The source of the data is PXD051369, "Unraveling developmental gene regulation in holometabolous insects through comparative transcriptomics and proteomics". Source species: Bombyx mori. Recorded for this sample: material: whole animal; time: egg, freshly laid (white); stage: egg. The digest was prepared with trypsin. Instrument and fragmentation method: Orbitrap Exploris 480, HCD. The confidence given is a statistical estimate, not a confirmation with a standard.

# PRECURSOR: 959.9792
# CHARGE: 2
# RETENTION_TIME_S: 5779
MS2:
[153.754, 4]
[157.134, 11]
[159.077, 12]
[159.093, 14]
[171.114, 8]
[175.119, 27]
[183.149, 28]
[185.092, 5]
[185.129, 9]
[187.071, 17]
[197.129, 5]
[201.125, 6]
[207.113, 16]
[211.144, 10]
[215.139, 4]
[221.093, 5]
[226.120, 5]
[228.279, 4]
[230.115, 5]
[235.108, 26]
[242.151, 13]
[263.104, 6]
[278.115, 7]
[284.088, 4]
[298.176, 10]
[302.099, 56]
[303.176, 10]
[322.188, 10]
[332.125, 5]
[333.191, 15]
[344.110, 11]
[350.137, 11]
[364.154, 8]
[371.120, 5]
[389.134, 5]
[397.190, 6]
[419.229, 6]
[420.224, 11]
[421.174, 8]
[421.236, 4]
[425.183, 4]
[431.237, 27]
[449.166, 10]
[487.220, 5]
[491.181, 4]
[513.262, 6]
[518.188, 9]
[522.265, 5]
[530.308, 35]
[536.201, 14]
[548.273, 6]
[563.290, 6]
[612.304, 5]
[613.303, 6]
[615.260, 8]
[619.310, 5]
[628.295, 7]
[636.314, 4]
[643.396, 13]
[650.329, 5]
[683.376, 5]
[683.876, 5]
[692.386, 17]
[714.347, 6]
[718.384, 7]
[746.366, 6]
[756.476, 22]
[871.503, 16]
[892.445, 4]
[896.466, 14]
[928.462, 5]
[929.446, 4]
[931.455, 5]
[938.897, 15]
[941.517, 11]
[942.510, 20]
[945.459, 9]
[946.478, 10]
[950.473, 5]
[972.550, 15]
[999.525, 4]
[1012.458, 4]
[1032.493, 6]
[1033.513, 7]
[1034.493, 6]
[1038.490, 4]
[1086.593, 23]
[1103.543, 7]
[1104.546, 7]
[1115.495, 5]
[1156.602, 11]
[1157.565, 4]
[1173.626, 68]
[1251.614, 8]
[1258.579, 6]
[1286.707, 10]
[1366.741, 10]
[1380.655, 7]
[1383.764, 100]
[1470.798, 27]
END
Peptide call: DADFSPISNTDLIVQQR
Confidence in the match: 99%
Elemental formula: C82H131N23O30; Theoretical neutral mass: 1917.9432 Da; Error: +0.3 ppm; Intensity explained: 61%; Neutral mass: 1917.944 Da; Order not shown by the fragments: D1-A2
Fragment matches:
175.119: y1
303.176: y2
431.237: y3
530.308: y4
643.396: y5
756.476: y6
871.503: y7
972.550: y8
1086.593: y9
1173.626: y10
1286.707: y11
1383.764: y12
692.386: y12^2+
1470.798: y13
187.071: b2
302.099: b3
449.166: b4
536.201: b5
1156.602: y10-NH3
1366.741: y12-NH3
683.376: y12-H2O^2+
683.876: y12-NH3^2+
284.088: b3-H2O
518.188: b5-H2O
159.077: a2
421.174: a4
183.149: internal-PI-CO
185.092: internal-SP
201.125: internal-IS
207.113: internal-FS-CO
211.144: internal-PI
235.108: internal-FS
263.104: internal-DF
298.176: internal-SPI
332.125: internal-DFS-H2O
350.137: internal-DFS
628.295: internal-PISNTD